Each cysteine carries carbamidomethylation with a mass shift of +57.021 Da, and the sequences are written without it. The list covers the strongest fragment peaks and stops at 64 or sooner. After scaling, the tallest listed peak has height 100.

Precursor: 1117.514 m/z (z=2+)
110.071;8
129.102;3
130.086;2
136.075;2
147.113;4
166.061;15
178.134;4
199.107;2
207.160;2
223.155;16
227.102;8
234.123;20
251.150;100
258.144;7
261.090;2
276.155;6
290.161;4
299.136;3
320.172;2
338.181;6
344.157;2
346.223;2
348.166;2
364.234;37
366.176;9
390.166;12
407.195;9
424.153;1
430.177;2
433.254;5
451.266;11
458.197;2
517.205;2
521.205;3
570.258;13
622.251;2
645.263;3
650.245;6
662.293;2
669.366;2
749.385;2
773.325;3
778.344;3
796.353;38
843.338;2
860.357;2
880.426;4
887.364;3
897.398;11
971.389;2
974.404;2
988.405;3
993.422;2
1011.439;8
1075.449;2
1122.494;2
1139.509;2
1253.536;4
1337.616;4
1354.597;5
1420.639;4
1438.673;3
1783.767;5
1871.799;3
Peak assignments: 147.113 [y1 +K], 276.155 [y2 +E], 407.195 [y3 +M], 570.258 [y4 +Y], 796.353 [y6 +PE], 897.398 [y7 +T], 1011.439 [y8 +N], 1139.509 [y9 +Q], 1253.536 [y10 +N], 1354.597 [y11 +T], 1783.767 [y15], 251.150 [b2 +LH], 364.234 [b3 +I], 451.266 [b4 +S], 749.385 [b7 +PSN], 880.426 [b8 +M], 1337.616 [b12], 1438.673 [b13 +T], 129.102 [y1-H2O], 130.086 [y1-NH3], 258.144 [y2-H2O], 390.166 [y3-NH3], 778.344 [y6-H2O], 993.422 [y8-H2O], 346.223 [b3-H2O], 433.254 [b4-H2O], 223.155 [a2], 199.107 [TP internal], 227.102 [PE internal], 261.090 [ME internal], 299.136 [PSN internal], 320.172 [HIS-H2O internal], 338.181 [HIS internal], 344.157 [TNQ internal], 424.153 [EYM internal], 430.177 [PSNM internal], 458.197 [TNQN internal], 521.205 [PEYM internal], 645.263 [PSNMTN internal], 650.245 [PEYME internal], 110.071 [Imm-H], 136.075 [Imm-Y]
Ranking:
  LHISPSNMTNQNTPEYMEK (confidence 99%)
Modified residues: none; Calculated monoisotopic mass: 2233.0144 Da; Intensity explained: 80%; Backbone bonds with an ion: 14 of 18; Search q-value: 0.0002; Neutral mass: 2233.013 Da; Stretches of unproven order: L1-H2, P5-N7, P14-E15

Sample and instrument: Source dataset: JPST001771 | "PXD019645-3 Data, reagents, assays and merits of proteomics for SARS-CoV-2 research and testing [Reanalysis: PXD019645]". Recorded for this sample: material: cells. The peptides result from digestion with trypsin. Spectra from Orbitrap Fusion Lumos.